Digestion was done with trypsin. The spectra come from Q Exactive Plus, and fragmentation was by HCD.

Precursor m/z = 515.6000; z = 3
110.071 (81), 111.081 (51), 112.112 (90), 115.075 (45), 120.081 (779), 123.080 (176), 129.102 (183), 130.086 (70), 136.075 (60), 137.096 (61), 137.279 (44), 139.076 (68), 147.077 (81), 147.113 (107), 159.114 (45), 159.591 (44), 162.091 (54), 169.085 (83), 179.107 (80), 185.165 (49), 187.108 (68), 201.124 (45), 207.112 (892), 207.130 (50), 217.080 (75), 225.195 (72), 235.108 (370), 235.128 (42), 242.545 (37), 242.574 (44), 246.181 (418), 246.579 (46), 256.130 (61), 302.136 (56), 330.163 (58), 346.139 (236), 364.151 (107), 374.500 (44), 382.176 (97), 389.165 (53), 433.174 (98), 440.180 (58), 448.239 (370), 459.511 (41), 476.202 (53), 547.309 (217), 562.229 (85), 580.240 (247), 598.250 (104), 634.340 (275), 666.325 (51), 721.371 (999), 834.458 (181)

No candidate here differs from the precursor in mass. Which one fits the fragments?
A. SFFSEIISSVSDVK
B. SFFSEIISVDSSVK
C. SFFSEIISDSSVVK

Final answer: A, SFFSEIISSVSDVK.

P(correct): 99%
Peak identities: 721.37 y7, 207.11 a2, 120.08 immonium F, 246.18 y2, 235.11 b2, 448.24 y4, 634.34 y6, 580.24 b5-H2O, 346.14 internal FSE-H2O, 547.31 y5, 129.10 y1-H2O, 834.46 y8, 364.15 internal FSE, 147.11 y1, 598.25 b5, 382.18 b3, 217.08 internal SE, 130.09 y1-NH3, 187.11 internal SV, 330.16 internal SEI, 302.14 internal VSD, 389.17 internal SVSD, 159.11 internal SV-CO, 201.12 internal IS